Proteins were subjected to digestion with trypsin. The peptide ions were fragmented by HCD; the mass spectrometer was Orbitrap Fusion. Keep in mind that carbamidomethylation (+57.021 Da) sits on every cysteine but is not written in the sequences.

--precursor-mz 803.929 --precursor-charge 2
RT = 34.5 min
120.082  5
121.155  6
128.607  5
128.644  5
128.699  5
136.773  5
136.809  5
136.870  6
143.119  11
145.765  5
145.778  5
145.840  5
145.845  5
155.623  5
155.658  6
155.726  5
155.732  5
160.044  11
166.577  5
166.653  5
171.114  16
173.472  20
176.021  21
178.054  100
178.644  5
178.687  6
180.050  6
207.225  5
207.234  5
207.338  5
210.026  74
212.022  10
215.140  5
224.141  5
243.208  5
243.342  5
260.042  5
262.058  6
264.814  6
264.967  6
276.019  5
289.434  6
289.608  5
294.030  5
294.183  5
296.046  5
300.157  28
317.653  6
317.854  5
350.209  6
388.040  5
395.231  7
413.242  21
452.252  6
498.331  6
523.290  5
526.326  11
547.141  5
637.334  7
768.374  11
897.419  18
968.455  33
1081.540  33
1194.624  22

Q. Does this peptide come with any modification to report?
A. None.

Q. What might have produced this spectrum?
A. GLEIILAEMNAGTFK
Confidence in the match: firm, 99%

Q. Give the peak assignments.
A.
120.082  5 immonium F
121.155  6 none
128.607  5 none
128.644  5 none
128.699  5 none
136.773  5 none
136.809  5 none
136.870  6 none
143.119  11 a2
145.765  5 none
145.778  5 none
145.840  5 none
145.845  5 none
155.623  5 none
155.658  6 none
155.726  5 none
155.732  5 none
160.044  11 none
166.577  5 none
166.653  5 none
171.114  16 b2
173.472  20 none
176.021  21 none
178.054  100 none
178.644  5 none
178.687  6 none
180.050  6 none
207.225  5 none
207.234  5 none
207.338  5 none
210.026  74 none
212.022  10 none
215.140  5 none
224.141  5 none
243.208  5 none
243.342  5 none
260.042  5 none
262.058  6 none
264.814  6 none
264.967  6 none
276.019  5 none
289.434  6 none
289.608  5 none
294.030  5 none
294.183  5 y2
296.046  5 none
300.157  28 b3
317.653  6 none
317.854  5 none
350.209  6 none
388.040  5 none
395.231  7 y3
413.242  21 b4
452.252  6 y4
498.331  6 a5
523.290  5 y5
526.326  11 b5
547.141  5 none
637.334  7 y6
768.374  11 y7
897.419  18 y8
968.455  33 y9
1081.540  33 y10
1194.624  22 y11

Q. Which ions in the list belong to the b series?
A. b2, b3, b4 and b5.

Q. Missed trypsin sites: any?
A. No missed sites.

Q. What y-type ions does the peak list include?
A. y2, y3, y4, y5, y6, y7, y8, y9, y10 and y11.

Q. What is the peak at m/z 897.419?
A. You are looking at y8 at m/z 897.419, which corresponds to the last 8 residues (EMNAGTFK), charge 1+.